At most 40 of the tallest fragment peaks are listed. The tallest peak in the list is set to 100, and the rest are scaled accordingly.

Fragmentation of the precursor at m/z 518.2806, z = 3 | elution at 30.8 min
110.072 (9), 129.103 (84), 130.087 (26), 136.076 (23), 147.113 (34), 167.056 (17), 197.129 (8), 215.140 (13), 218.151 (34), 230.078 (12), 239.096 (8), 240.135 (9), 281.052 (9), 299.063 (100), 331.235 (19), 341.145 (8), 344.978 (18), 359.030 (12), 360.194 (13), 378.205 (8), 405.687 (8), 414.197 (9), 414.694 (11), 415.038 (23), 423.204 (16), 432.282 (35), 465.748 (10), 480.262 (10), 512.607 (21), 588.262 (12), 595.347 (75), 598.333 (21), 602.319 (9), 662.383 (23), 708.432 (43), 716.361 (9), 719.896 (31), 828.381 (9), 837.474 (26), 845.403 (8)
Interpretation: NDKTEKEIYTLAK [near certain, 99%]
PTMs: none
Chemical formula: C68H113N17O24
Precursor error: +3.6 ppm
Intensity explained: 72%
Backbone bonds with an ion: 11 of 12
Protein: tRNA:m(4)X modification enzyme TRM13 homolog (TRMT13, Q9NUP7)
Position in protein: 301-313
Neutral mass: 1551.820 Da
Explained peaks:
147.113: y1
218.151: y2
331.235: y3
432.282: y4
595.347: y5
708.432: y6
837.474: y7
598.333: y10²⁺
662.383: y11²⁺
719.896: y12²⁺
230.078: b2
588.262: b5
716.361: b6
845.403: b7
423.204: b7²⁺
129.103: y1-H2O
130.087: y1-NH3
341.145: b3-NH3
828.381: b7-NH3
414.197: b7-H2O²⁺
414.694: b7-NH3²⁺
512.607: p-NH3³⁺
197.129: internal TL-H2O
215.140: internal TL
360.194: internal IYT-H2O
378.205: internal IYT
136.076: imm(Y)

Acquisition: The origin of the sample is Homo sapiens. Proteins were digested with trypsin. The fragments were produced by HCD.